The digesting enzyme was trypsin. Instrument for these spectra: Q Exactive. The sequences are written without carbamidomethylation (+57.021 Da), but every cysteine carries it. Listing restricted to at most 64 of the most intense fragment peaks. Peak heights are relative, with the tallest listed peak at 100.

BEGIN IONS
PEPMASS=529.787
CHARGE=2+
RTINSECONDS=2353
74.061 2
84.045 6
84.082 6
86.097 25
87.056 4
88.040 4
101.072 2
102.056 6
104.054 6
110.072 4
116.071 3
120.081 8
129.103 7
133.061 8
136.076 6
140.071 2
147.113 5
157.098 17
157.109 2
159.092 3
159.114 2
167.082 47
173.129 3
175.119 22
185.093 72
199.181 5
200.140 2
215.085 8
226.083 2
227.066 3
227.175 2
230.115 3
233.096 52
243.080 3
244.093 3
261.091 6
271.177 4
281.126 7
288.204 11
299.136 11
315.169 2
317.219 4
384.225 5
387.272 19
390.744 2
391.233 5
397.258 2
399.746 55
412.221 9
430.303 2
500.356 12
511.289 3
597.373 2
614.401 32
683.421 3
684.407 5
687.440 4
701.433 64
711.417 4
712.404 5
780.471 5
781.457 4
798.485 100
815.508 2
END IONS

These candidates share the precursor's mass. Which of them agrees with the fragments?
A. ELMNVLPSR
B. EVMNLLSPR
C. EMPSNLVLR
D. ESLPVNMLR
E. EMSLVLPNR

Best fit: C

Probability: 99%
Peaks accounted for:
  84.045 immonium E-H2O
  86.097 immonium L/I
  87.056 immonium N
  102.056 a1
  104.054 immonium M
  157.098 internal PS-CO
  157.109 y1-H2O
  167.082 internal PS-H2O
  175.119 y1
  185.093 internal PS
  233.096 a2
  243.080 b2-H2O
  261.091 b2
  271.177 y2-NH3
  281.126 internal PSN-H2O
  288.204 y2
  299.136 internal PSN
  315.169 internal SNL
  387.272 y3
  390.744 y7-H2O^2+
  391.233 y7-NH3^2+
  399.746 y7^2+
  412.221 internal PSNL
  500.356 y4
  511.289 internal PSNLV
  597.373 y5-NH3
  614.401 y5
  683.421 y6-H2O
  684.407 y6-NH3
  701.433 y6
  780.471 y7-H2O
  781.457 y7-NH3
  798.485 y7